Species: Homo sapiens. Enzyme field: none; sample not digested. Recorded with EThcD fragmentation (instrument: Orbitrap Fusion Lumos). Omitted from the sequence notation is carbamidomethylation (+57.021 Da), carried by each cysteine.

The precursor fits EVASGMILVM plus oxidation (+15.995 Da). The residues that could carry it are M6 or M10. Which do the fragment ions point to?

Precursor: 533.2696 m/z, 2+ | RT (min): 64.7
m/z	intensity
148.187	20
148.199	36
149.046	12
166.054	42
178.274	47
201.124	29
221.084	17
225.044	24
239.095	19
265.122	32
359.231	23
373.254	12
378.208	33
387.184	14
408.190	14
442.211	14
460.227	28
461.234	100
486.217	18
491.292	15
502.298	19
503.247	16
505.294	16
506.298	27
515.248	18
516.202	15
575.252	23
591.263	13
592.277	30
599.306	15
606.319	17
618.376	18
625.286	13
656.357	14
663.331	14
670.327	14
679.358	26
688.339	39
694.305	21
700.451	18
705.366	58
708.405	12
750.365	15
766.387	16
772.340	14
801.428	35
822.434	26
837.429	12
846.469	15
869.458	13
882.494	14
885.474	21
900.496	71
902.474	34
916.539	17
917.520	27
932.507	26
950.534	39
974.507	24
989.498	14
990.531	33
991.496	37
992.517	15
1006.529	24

y1 at 166.054, c7 at 705.366 and b9 at 900.496 can be explained by M10 but not by M6. The modification is placed on M10, which gives EVASGMILVM[Oxidation].

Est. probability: 99%
Annotation:
166.054	y1
201.124	a2
265.122	y2
378.208	y3
387.184	b4
460.227	c5-H
461.234	c5
491.292	y4
575.252	b6
592.277	c6
606.319	z5
663.331	z6
670.327	b7-H2O
679.358	y6
688.339	b7
705.366	c7
750.365	z7
766.387	y7
801.428	b8
837.429	y8
900.496	b9
917.520	c9